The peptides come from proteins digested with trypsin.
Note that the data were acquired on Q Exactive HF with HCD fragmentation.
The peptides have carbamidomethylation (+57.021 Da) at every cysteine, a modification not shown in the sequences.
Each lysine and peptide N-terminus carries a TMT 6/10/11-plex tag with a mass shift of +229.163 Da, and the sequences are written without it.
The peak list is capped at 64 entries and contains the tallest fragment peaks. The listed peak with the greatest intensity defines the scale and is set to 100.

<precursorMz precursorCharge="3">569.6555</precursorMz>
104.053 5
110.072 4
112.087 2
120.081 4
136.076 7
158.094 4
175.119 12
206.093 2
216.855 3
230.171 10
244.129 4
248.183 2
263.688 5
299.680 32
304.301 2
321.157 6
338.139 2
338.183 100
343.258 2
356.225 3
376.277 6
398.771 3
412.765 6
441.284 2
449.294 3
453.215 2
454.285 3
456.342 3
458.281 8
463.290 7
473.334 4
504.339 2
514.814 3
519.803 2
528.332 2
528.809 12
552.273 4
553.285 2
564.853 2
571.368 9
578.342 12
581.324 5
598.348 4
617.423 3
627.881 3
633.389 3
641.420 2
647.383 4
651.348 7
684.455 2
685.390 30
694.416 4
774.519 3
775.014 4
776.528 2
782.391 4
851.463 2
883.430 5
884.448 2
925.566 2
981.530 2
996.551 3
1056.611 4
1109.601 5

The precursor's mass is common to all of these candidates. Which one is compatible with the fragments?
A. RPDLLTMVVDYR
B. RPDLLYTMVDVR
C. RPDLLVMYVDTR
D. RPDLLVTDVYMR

A (RPDLLTMVVDYR). Ion types: b and y; matched: 19 for A, 7 for B, 7 for C and 7 for D.

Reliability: very strong, 99%
Fragment ions:
104.053  imm(M)
112.087  imm(R-NH3)
136.076  imm(Y)
158.094  y1-NH3
175.119  y1
230.171  intact tag
299.680  b3^2+
321.157  y2-NH3
338.183  y2
356.225  b4^2+
412.765  b5^2+
453.215  y3
454.285  b6-H2O^2+
463.290  b6^2+
519.803  b7-H2O^2+
528.809  b7^2+
552.273  y4
578.342  b8^2+
581.324  b3-NH3
598.348  b3
627.881  b9^2+
651.348  y5
685.390  b10^2+
694.416  b4-NH3
782.391  y6
883.430  y7
925.566  b6
1056.611  b7
1109.601  y9